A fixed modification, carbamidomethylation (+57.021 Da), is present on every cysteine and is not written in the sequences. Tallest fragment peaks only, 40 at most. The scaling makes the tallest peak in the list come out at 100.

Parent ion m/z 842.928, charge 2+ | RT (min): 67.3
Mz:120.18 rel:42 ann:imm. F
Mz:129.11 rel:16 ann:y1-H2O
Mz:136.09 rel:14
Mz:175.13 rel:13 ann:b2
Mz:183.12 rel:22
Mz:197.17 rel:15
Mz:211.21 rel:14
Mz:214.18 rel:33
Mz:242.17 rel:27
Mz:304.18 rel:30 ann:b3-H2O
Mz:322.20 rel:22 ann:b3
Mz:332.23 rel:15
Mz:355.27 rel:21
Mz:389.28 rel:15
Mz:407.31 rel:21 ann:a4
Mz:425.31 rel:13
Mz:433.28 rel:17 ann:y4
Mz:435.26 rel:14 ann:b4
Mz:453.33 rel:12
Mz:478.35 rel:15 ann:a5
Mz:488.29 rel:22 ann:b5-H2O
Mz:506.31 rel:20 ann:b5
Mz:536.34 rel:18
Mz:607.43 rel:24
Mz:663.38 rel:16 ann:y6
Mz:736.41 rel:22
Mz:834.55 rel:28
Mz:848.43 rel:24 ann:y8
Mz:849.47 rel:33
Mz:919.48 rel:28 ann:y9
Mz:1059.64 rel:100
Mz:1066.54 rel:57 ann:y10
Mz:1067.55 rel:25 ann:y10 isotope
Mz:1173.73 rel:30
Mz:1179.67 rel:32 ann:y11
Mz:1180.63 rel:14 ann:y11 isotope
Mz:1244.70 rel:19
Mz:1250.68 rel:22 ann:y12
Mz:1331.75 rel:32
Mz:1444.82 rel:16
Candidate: SSFLAIFANATEQASK
Assignment confidence: near certain, 99%
Also possible: none
Elemental formula: C75H117N19O25
Monoisotopic mass: 1683.8468 Da
Bond coverage: 9 of 15
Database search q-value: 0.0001
Protein: Uncharacterized protein (A0A913WQA5)
Species: Exaiptasia diaphana

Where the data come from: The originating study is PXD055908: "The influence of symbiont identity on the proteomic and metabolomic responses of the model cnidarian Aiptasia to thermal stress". Derived from Exaiptasia diaphana. Host fraction separated from symbionts by centrifugation, freeze-dried; proteins from metabolite-extraction pellet by filter-aided prep (SDC, reduction, alkylation, trypsin), C18 desalting; nanoLC C18 gradient, Orbitrap Fusion Lumos DDA top-20 HCD, ion-trap MS2. Experimental condition: material: host tissue fraction (symbionts removed). Cleavage enzyme: trypsin. Mass spectrometer: Orbitrap Fusion Lumos. Fragmentation method: HCD. Expect fragment mass errors of up to 0.5 m/z.